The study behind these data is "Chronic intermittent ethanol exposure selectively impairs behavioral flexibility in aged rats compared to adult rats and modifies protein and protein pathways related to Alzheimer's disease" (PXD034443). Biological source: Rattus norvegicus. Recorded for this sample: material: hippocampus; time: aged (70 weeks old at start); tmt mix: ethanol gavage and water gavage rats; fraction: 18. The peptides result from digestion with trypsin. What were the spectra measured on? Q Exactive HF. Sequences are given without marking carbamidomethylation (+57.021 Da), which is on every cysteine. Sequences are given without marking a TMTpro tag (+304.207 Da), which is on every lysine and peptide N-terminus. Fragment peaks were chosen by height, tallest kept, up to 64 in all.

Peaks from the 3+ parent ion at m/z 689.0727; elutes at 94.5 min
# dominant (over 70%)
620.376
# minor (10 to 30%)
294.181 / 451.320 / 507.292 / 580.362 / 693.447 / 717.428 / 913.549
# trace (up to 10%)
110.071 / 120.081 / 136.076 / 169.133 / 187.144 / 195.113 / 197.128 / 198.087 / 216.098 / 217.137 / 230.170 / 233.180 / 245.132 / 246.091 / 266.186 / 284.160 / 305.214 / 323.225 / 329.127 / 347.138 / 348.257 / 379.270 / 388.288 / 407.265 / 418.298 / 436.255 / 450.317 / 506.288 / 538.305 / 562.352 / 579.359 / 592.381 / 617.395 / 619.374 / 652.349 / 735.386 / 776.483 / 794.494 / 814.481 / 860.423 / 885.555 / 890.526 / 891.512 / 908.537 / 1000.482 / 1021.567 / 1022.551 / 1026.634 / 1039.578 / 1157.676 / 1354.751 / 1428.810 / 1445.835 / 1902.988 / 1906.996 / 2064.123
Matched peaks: y1 +K at 451.320 | y2 +E at 580.362 | y3 +L at 693.447 | y4 +T at 794.494 | y5 +N at 908.537 | y6 +M at 1039.578 | y10 at 1445.835 | b1 +M at 436.255 | b2 +A at 507.292 | b3 +I at 620.376 | b4 +P at 717.428 | b5 +P at 814.481 | b6 +V at 913.549 | b7 +I at 1026.634 | b8 +M at 1157.676 | y2-18 at 562.352 | y4-18 at 776.483 | y5-18 at 890.526 | y5-17 at 891.512 | y6-18 at 1021.567 | y6-17 at 1022.551 | y10-17 at 1428.810 | b10-18 at 1354.751 | a3 at 592.381 | a6 at 885.555 | internal PV-28 at 169.133 | internal PP at 195.113 | internal PV at 197.128 | internal NT-18 at 198.087 | internal NT at 216.098 | internal IM-28 at 217.137 | internal IM at 245.132 | internal MN at 246.091 | internal PPV at 294.181 | internal MNT-18 at 329.127 | internal MNT at 347.138 | internal IPPV at 407.265 | internal PPVIM at 538.305 | internal PPVIMN at 652.349 | intact tag at 305.214
Shortlist:
1) MAIPPVIMNTLEK (0.99)
Modified residues: only the fixed ones; Formula: C81[13C]14H163N17[15N]4O24S2; Mass error: -0.5 ppm; Bonds covered: 12 of 12; Protein's organism: Rattus norvegicus; Measured neutral mass: 2064.196 Da